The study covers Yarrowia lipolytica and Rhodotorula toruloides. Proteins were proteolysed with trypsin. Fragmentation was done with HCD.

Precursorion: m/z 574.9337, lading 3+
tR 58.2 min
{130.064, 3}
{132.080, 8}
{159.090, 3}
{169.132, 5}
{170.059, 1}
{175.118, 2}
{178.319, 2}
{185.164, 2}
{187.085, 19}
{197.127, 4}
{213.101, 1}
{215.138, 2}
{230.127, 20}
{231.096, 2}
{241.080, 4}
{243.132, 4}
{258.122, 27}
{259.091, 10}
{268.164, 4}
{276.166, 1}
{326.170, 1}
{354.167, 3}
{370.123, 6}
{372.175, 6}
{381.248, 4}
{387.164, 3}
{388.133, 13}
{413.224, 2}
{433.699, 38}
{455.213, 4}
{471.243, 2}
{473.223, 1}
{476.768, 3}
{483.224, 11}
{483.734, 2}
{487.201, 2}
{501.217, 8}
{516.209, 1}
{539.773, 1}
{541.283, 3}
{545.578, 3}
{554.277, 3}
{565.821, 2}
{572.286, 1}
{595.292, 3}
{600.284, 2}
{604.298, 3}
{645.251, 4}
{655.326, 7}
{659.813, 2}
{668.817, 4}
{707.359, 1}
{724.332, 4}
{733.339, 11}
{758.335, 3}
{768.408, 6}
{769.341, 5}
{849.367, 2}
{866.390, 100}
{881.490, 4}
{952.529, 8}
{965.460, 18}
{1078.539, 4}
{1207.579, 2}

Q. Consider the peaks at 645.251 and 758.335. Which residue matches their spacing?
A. The two peaks differ by 113.084; this matches leucine or isoleucine (L/I), residue mass 113.084.

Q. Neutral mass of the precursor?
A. M = (m/z − 1.00728) × 3 = 1721.779 Da.

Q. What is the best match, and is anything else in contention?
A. AWEEEIVPC[+125.0477]QHTR
How sure: near certain, 99%

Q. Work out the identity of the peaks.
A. y6 (866.390), y6++ (433.699), b2 (258.122), a2 (230.127), y7 (965.460), int. EEE (388.133), y11++ (733.339), int. EE (259.091), int. EEEI (501.217), int. EEE-H2O (370.123), int. EEI (372.175), y5 (769.341), int. VP-CO (169.132), y10++ (668.817), y8 (1078.539), int. EE-H2O (241.080), int. VP (197.127), int. EI (243.132), b5 (645.251), imm W (159.090), b3 (387.164), y9++ (604.298), y4 (541.283), b6 (758.335), int. EEI-H2O (354.167), y9-H2O++ (595.292), y3 (413.224), y10-H2O++ (659.813), int. EI-CO (215.138), y6-NH3 (849.367), y9 (1207.579), int. EE-CO (231.096), int. EEIV (471.243), y1 (175.118), y8++ (539.773), b4 (516.209), y2 (276.166)

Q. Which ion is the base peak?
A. The ion y6 accounts for m/z 866.390: the last 6 residues (PCQHTR), charge 1+.

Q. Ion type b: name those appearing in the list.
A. b2, b3, b4, b5 and b6.

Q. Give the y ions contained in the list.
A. y1, y2, y3, y4, y5, y6, y7, y8, y9, y10 and y11.